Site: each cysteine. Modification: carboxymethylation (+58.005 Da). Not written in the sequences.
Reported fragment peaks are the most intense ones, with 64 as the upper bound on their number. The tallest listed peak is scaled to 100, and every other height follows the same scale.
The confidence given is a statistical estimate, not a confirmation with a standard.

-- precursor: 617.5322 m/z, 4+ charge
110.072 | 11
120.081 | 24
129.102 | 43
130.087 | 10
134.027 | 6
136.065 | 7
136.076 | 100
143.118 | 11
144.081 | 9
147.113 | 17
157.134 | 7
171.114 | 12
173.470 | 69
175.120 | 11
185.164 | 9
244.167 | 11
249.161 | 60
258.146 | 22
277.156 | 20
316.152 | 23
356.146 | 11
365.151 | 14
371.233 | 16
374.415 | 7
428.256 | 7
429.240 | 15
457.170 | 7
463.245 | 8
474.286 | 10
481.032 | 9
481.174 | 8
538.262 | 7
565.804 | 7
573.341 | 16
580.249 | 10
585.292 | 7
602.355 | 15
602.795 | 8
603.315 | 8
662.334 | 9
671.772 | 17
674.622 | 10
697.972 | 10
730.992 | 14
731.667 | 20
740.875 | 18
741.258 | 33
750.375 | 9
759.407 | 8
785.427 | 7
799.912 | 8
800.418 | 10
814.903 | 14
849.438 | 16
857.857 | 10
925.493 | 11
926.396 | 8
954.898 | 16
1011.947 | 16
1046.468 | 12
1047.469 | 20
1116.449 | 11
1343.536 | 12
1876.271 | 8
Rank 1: YLVALGHAYHPEEFVCSQCGK
Reliability: fairly confident, 90%
Runners-up: none close
Error: +0.5 ppm
Cleavages seen: 9 of 20
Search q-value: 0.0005
From protein: PDZ and LIM domain protein 7 (PDLIM7, Q9NR12)
Position in protein: 293-313
Order taken from the database: Y1-L2, A4-H10, P11-E12, F14-V15, S17-Q18, C19-G20
Annotation: 136.076 -> Imm-Y | 249.161 -> a2 | 129.102 -> y1-H2O | 741.258 -> y6 | 120.081 -> Imm-F | 277.156 -> b2 | 740.875 -> b13++ | 147.113 -> y1 | 671.772 -> y11++ | 730.992 -> y19+++ | 365.151 -> y3 | 1046.468 -> y18++ | 356.146 -> int PEE | 1116.449 -> y9 | 110.072 -> Imm-H | 130.087 -> y1-NH3 | 697.972 -> y18+++ | 580.249 -> y5

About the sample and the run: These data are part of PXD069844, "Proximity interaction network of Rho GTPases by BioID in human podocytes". Sample organism: Homo sapiens. Sample conditions: material: immortalized podocytes, streptavidin pulldown; treatment: BioID bait Cdc42; genotype: wild type. The proteins underwent trypsin digestion. The mass spectrometer used for acquisition was Orbitrap Fusion.